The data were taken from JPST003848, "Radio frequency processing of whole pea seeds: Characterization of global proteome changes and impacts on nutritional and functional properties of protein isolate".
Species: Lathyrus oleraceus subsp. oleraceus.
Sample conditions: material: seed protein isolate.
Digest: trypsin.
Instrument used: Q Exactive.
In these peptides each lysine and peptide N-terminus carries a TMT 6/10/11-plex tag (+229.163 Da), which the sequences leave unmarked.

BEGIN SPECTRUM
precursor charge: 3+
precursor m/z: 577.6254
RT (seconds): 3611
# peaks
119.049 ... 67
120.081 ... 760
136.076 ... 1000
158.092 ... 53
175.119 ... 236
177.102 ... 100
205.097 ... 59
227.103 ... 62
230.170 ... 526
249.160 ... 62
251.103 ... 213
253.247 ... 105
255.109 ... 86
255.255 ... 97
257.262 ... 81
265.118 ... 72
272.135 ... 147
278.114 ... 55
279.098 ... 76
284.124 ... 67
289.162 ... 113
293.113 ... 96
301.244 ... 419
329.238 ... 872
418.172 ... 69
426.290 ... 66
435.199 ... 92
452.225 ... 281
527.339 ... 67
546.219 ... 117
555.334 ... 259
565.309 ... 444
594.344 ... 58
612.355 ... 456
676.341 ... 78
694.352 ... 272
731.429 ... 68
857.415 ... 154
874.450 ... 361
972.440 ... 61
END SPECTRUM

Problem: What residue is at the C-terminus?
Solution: Arginine (R)

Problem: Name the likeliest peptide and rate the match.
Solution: VPEGFDYELYNR
Assignment confidence: 0.99

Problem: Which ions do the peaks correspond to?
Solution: imm Y = 136.076, b1 = 329.238, imm F = 120.081, tag ion = 230.170, b4 = 612.355, y4 = 565.309, a1 = 301.244, b6 = 874.450, y3 = 452.225, y5 = 694.352, b3 = 555.334, y1 = 175.119, int(DY-CO) = 251.103, y6 = 857.415, y2-NH3 = 272.135, int(PEGFD) = 546.219, y2 = 289.162, int(GF-CO) = 177.102, int(YE) = 293.113, y3-NH3 = 435.199, y5-H2O = 676.341, int(DY) = 279.098, int(YE-CO) = 265.118, int(PEG) = 284.124, a3 = 527.339, b2 = 426.290, int(PE) = 227.103, y7 = 972.440, int(GF) = 205.097, b4-H2O = 594.344, int(YN) = 278.114, y1-NH3 = 158.092